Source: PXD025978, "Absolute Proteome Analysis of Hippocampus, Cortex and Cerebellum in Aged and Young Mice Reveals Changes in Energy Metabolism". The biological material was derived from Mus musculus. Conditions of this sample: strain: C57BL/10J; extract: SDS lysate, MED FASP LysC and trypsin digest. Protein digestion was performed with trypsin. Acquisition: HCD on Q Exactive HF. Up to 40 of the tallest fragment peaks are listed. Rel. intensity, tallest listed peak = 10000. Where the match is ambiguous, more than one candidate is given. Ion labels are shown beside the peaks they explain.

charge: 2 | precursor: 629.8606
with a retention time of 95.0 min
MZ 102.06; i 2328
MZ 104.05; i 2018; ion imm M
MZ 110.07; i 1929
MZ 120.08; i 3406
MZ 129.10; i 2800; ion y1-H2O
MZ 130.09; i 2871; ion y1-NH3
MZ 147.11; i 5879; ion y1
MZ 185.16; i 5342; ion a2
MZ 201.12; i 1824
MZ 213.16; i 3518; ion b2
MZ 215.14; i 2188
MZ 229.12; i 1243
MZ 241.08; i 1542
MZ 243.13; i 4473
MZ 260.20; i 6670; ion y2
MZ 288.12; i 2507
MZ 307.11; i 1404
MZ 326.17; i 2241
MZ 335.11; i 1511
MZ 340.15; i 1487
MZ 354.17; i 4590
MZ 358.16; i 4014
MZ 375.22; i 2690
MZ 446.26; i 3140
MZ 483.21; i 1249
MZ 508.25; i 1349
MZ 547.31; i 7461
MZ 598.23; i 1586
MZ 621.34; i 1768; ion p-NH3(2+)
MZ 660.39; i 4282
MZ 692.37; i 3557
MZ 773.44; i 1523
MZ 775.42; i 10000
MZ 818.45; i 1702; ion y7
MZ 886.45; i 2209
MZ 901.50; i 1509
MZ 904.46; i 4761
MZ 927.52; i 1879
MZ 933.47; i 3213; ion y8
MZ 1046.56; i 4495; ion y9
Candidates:
#1 VLLDLDMQAIK: very strong
Calculated mass: 1257.7003 Da | Matched intensity: 32% | Bond coverage: 5 of 10 | Protein's organism: Mus musculus | Neutral mass: 1257.707 Da | Residues whose order the peaks leave open: V1-L2, L5-A9